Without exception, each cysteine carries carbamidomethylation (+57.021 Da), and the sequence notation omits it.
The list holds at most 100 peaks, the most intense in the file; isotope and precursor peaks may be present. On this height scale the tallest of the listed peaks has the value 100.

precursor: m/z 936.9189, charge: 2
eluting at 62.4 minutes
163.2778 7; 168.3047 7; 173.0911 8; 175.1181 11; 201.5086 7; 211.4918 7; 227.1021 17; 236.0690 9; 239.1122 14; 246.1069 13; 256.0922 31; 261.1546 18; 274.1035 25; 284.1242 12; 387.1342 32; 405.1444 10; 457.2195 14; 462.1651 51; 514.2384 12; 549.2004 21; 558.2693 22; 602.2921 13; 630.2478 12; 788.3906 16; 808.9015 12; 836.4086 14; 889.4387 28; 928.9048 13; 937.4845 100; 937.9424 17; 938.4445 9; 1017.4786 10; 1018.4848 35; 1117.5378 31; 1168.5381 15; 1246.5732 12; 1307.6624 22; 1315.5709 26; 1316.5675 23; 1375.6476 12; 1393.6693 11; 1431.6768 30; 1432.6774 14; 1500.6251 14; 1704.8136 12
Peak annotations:
- y4, 462.1651
- y12, 1315.5709
- y12 isotope, 1316.5675
- b5, 558.2693
- y5, 549.2004
- b4, 457.2195
- internal PEG, 284.1242
- b13-H2O, 1393.6693
- y2, 236.0690
- b2, 173.0911
Best hit: ATFHTPFSHLGQSPEGC
Match confidence: probable
Mass error: -1.5 ppm | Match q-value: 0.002 | Organism: Homo sapiens | Neutral mass: 1871.823 Da | Residues the ladder does not order: A1-T2, F3-H4, P6-Q12, P14-E15, G16-C17

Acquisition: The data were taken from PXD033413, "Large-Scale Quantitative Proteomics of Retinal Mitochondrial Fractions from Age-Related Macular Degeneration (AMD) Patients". Sample species: Homo sapiens. Sample details: material: retinal pigment epithelium, organelle-enriched fraction; clinical group: no AMD (Minnesota Grading System stage 1). Proteolysis: trypsin. The instrument was Orbitrap Fusion Lumos.